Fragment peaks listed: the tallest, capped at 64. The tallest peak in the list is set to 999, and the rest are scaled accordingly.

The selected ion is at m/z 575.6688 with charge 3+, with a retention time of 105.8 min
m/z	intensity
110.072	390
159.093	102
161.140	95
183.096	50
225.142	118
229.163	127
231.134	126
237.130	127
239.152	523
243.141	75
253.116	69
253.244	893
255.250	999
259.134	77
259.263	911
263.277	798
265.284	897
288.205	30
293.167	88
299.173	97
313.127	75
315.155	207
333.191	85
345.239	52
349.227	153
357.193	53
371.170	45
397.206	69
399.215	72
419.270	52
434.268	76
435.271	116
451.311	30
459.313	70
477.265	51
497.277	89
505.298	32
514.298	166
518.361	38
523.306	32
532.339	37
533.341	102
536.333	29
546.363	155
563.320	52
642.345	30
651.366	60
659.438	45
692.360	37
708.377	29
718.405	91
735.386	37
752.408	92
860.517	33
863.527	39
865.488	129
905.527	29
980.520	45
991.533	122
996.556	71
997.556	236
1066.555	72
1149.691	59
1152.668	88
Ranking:
1. (+304.21)-QLLNSITHPEIR | 0.90
PTMs: a TMTpro tag on the N-terminus; Theoretical neutral mass: 1723.9906 Da; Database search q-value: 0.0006
Identified fragments:
110.072	390	imm. H
159.093	102	n/a
161.140	95	n/a
183.096	50	n/a
225.142	118	n/a
229.163	127	n/a
231.134	126	n/a
237.130	127	n/a
239.152	523	n/a
243.141	75	n/a
253.116	69	n/a
253.244	893	n/a
255.250	999	n/a
259.134	77	n/a
259.263	911	n/a
263.277	798	n/a
265.284	897	n/a
288.205	30	y2
293.167	88	n/a
299.173	97	n/a
313.127	75	n/a
315.155	207	n/a
333.191	85	n/a
345.239	52	n/a
349.227	153	n/a
357.193	53	n/a
371.170	45	n/a
397.206	69	n/a
399.215	72	n/a
419.270	52	n/a
434.268	76	n/a
435.271	116	n/a
451.311	30	n/a
459.313	70	n/a
477.265	51	n/a
497.277	89	y4-NH3
505.298	32	n/a
514.298	166	y4
518.361	38	a2
523.306	32	n/a
532.339	37	n/a
533.341	102	n/a
536.333	29	n/a
546.363	155	b2
563.320	52	n/a
642.345	30	n/a
651.366	60	y5
659.438	45	b3
692.360	37	n/a
708.377	29	n/a
718.405	91	n/a
735.386	37	y6-NH3
752.408	92	y6
860.517	33	b5
863.527	39	n/a
865.488	129	y7
905.527	29	n/a
980.520	45	n/a
991.533	122	n/a
996.556	71	n/a
997.556	236	n/a
1066.555	72	y9
1149.691	59	n/a
1152.668	88	n/a

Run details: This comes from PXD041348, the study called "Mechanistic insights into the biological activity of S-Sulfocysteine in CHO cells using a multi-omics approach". Material from Cricetulus griseus was analysed. The sample: run type: fraction series; strain: CHO-K1 GS; material: cells; extract: tryptic peptides, high pH reversed-phase fraction; fraction: fraction 3. The digestion used trypsin. Spectra from timsTOF Pro.